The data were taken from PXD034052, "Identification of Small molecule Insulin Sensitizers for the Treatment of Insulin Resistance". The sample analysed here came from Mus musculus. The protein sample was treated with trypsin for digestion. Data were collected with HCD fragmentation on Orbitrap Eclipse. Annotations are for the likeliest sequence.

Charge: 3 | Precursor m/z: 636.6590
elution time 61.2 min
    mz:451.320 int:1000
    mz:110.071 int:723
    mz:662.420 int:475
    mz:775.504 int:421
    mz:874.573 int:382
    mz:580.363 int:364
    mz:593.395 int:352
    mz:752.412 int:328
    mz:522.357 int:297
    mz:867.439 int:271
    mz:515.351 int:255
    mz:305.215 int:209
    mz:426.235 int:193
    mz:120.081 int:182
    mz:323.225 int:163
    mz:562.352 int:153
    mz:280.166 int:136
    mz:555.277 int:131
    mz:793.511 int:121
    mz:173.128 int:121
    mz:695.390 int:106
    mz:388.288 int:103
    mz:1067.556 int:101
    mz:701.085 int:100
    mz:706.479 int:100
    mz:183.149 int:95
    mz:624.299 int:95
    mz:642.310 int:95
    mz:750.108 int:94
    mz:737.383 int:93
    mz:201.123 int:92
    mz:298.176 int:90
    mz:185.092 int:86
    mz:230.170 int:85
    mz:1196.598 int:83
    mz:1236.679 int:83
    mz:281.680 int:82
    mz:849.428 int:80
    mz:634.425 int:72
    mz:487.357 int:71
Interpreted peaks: {"280.166": "int. LPS-H2O", "281.680": "y2-H2O++", "298.176": "int. LPS", "305.215": "cleaved tag", "426.235": "int. PSLQ", "451.320": "y1", "555.277": "int. PSLQE", "562.352": "y2-H2O", "580.363": "y2", "642.310": "int. PSLQES", "695.390": "y3", "752.412": "y4", "849.428": "y5-H2O", "867.439": "y5", "1067.556": "y7", "1196.598": "y8"}
Best hit: [+42.0106]-MLPSLQESLDGDEK[+304.2071]
Match confidence: 0.99
Modified residues: acetylation on the N-terminus and a TMTpro tag on K14; Elemental formula: C75[13C]7H135N17[15N]2O30S; Calculated mass: 1906.9518 Da; Matched intensity: 42%; Precursor neutral mass: 1906.955 Da